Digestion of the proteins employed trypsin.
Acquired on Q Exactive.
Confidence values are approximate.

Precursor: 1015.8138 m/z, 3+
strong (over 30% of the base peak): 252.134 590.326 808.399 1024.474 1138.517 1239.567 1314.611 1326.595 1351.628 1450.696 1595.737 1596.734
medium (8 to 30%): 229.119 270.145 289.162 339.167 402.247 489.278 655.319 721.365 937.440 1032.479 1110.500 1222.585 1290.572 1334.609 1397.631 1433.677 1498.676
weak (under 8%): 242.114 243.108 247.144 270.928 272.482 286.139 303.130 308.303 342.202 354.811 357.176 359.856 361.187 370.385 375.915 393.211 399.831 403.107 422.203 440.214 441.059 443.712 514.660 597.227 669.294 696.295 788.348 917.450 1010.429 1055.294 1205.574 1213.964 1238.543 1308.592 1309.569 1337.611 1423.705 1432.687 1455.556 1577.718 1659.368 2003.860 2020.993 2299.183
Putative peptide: LDLWNLNHDTEVPTASTNSESMTSLNR
Est. probability: 0.99
Competing matches: none close
Modifications: none | Elemental formula: C127H201N37O48S | Monoisotopic mass: 3044.4145 Da | Precursor mass error: +1.6 ppm | Bonds covered: 18 of 26
Peaks accounted for:
- 289.162: y2
- 402.247: y3
- 489.278: y4
- 590.326: y5
- 721.365: y6
- 361.187: y6++
- 808.399: y7
- 937.440: y8
- 1024.474: y9
- 1138.517: y10
- 1239.567: y11
- 1326.595: y12
- 1397.631: y13
- 1498.676: y14
- 1595.737: y15
- 229.119: b2
- 342.202: b3
- 1222.585: b10
- 1351.628: b11
- 1450.696: b12
- 1308.592: y12-H2O
- 1309.569: y12-NH3
- 1577.718: y15-H2O
- 1334.609: b11-NH3
- 1432.687: b12-H2O
- 1433.677: b12-NH3
- 252.134: int(PTA-H2O)
- 270.145: int(PTA)
- 303.130: int(STN)
- 357.176: int(PTAS)
- 1596.734: y15 13C